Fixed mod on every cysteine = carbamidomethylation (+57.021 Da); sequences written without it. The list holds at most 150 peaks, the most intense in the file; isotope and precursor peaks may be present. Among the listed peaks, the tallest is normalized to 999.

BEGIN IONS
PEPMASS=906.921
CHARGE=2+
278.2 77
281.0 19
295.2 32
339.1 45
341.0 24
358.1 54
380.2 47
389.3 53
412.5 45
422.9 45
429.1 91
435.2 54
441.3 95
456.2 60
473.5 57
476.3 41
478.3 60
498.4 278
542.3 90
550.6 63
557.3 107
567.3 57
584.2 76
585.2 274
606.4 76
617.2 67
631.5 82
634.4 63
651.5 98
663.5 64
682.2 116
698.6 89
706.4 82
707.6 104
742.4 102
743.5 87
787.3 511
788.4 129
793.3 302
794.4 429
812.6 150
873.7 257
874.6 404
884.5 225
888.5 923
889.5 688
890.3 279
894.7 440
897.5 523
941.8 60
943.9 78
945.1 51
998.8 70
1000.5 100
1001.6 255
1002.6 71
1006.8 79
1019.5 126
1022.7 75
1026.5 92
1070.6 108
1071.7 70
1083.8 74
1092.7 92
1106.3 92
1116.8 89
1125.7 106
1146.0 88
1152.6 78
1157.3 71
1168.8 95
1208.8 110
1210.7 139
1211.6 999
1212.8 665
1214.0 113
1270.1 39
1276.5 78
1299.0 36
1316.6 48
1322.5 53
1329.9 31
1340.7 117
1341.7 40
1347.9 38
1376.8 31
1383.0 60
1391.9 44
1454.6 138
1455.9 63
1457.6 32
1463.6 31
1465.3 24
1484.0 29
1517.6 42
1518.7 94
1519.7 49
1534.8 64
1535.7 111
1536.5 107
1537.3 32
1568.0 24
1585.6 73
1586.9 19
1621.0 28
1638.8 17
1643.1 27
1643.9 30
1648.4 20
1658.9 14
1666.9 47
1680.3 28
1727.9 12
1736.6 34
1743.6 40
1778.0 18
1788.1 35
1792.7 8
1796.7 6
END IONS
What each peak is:
278.2	y2 +PR(+6.02)
441.3	y3 +Y
498.4	y4 +G
787.3	y6 +CE
1001.6	y8 +VD
1211.6	y10 +PL
606.4	y10++
1340.7	y11 +E
1454.6	y12 +N
793.3	y13++ +M
473.5	b5
812.6	b8 +EPL
1026.5	b10 +VD
1535.7	b14
884.5	y7-H2O
456.2	b5-NH3
584.2	b6-H2O
585.2	b6-NH3
682.2	b7-NH3
794.4	b8-H2O
1517.6	b14-H2O
1518.7	b14-NH3
897.5	precursor-H2O++
788.4	y6 isotope
1002.6	y8 isotope
1212.8	y10 isotope
1341.7	y11 isotope
1519.7	b14-NH3 isotope
Shortlist: {"GIGMNEPLVDCEGYPR(+6.02)": 0.99}
Calculated monoisotopic mass: 1811.8278 Da
Intensity explained: 43%
Bond coverage: 9 of 15
Measured neutral mass: 1811.827 Da
Residues the ladder does not order: G1-G3, P7-L8, V9-D10, C11-E12, P15-R16

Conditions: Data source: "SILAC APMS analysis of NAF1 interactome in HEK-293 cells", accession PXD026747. Sample organism: Homo sapiens. Sample conditions: strain: Flp-In T-REx 293; material: cells; time: 3 h induction. Digestion protease: trypsin. Source instrument: LTQ Orbitrap Elite. MS2 resolution: low (0.5 m/z tolerance).